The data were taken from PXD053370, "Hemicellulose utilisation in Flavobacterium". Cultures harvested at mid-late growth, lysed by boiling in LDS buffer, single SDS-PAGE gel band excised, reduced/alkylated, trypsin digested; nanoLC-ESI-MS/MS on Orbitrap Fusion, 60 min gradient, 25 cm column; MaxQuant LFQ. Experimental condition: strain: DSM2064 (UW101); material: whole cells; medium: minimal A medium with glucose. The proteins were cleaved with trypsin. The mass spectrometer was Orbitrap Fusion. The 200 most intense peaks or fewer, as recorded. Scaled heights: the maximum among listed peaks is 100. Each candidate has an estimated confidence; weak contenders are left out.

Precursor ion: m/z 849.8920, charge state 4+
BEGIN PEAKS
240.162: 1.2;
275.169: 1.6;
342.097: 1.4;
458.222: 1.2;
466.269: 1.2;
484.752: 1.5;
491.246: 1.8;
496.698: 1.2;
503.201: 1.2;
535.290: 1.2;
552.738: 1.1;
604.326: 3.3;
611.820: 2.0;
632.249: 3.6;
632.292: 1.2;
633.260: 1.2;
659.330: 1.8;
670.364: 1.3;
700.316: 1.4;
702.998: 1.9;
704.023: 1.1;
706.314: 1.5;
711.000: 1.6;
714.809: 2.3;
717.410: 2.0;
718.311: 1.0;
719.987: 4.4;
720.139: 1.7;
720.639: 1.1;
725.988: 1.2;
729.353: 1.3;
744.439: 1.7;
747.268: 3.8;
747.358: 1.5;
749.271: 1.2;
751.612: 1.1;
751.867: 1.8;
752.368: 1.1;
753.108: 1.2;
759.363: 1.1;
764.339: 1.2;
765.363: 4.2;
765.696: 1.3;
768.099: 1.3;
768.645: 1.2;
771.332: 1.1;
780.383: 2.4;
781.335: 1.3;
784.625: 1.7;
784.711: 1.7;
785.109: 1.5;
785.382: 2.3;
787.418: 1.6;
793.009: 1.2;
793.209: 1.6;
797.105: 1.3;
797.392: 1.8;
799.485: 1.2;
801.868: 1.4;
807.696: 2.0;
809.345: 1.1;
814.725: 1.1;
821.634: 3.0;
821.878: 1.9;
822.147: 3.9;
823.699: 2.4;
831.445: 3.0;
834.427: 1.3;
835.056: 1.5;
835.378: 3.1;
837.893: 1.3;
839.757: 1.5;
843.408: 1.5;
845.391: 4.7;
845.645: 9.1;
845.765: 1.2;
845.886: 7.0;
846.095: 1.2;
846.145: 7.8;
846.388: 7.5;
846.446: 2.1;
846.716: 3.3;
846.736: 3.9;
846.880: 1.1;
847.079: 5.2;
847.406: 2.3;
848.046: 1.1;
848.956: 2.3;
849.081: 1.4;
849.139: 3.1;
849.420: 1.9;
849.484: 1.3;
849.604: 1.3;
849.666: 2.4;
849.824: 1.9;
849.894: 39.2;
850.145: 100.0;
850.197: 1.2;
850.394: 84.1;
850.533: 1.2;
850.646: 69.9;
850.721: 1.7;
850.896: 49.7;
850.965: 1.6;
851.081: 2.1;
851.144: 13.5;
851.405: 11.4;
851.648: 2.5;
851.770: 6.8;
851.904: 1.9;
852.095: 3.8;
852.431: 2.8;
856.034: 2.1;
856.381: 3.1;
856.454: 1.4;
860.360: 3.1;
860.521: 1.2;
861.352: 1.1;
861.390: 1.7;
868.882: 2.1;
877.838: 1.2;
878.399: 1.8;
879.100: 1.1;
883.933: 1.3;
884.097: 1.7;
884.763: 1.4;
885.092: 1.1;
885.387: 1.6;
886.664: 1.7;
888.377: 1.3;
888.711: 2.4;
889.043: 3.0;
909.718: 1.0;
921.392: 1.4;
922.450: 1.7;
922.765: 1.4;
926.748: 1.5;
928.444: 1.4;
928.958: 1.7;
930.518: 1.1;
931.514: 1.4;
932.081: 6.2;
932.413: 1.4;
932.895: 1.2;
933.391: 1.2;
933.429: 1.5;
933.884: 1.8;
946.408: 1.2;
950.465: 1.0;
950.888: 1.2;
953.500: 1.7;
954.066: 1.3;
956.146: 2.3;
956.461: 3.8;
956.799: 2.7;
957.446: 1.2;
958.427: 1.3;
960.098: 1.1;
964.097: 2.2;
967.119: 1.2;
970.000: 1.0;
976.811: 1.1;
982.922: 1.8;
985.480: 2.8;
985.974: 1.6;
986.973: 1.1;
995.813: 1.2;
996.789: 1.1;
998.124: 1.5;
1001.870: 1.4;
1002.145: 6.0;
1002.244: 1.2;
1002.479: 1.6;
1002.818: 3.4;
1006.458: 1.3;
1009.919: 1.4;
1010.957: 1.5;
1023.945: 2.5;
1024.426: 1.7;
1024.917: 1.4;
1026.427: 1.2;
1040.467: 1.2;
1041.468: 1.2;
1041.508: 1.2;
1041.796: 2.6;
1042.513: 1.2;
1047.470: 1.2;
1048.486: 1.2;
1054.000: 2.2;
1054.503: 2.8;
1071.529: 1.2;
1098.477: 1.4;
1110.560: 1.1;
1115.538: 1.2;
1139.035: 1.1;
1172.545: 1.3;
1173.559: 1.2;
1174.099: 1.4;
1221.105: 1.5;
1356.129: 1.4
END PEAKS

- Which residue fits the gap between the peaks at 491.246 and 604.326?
  The difference is 113.080, which corresponds to leucine or isoleucine (L/I), residue mass 113.084.

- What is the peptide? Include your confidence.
  - DFMHTDIPFWHNFDNEKYEVNLLTDQK	99%

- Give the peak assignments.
  275.169 (y2), 458.222 (int(LTDQ)), 491.246 (y4), 552.738 (b9^2), 604.326 (y5), 611.820 (y10^2), 632.249 (b5), 702.998 (y17^3), 717.410 (y6), 747.268 (b6), 751.612 (y24^4), 751.867 (y24^4 isotope), 771.332 (b12^2), 797.392 (y13^2), 831.445 (y7), 845.391 (p-18^4), 845.645 (p-17^4), 849.894 (p^4), 850.145 (p^4 isotope), 850.394 (p^4 2nd isotope), 850.646 (p^4 3rd isotope), 856.034 (b20^3), 860.360 (b7), 884.097 (y21^3), 922.450 (y22^3), 928.444 (y15^2), 930.518 (y8), 950.888 (b15-17^2), 956.146 (y23^3), 985.480 (y16^2), 985.974 (y16^2 isotope), 1023.945 (b16^2), 1054.000 (y17^2), 1054.503 (y17^2 isotope)